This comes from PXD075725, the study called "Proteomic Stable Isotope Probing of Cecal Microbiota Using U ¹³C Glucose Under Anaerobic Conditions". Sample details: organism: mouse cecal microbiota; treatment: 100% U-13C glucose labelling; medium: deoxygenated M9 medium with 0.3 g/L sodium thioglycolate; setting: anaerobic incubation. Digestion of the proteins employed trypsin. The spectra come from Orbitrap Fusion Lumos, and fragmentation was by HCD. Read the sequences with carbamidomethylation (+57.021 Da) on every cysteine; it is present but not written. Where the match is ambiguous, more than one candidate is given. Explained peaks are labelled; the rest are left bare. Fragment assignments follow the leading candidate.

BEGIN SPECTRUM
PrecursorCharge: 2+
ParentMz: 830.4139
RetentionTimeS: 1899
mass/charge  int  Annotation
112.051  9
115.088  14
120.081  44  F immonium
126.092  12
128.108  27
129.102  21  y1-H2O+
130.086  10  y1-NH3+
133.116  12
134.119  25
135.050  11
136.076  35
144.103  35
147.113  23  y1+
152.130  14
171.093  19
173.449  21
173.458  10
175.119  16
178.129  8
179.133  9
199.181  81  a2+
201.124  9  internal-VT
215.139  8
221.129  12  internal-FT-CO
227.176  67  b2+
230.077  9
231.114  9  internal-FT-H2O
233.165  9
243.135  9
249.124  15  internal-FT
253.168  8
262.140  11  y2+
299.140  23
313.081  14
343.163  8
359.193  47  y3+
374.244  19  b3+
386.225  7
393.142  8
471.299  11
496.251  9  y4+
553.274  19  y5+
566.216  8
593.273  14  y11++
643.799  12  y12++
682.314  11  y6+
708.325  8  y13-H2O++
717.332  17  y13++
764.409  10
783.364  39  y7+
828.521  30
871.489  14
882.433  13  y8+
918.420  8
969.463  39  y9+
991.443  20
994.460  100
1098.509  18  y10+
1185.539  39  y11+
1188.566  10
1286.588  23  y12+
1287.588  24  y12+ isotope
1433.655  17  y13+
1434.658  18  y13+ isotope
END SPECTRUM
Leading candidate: LLFTSESVTEGHPDK - good / ILFTSESVTEGHPDK - speculative
These differ only by I and L, which have the same mass.
PTMs: none | Molecular formula: C73H114N18O26 | Monoisotopic mass: 1658.8152 Da | Mass error: -1.2 ppm | Explained intensity: 54% | Cleavages seen: 13 of 14 | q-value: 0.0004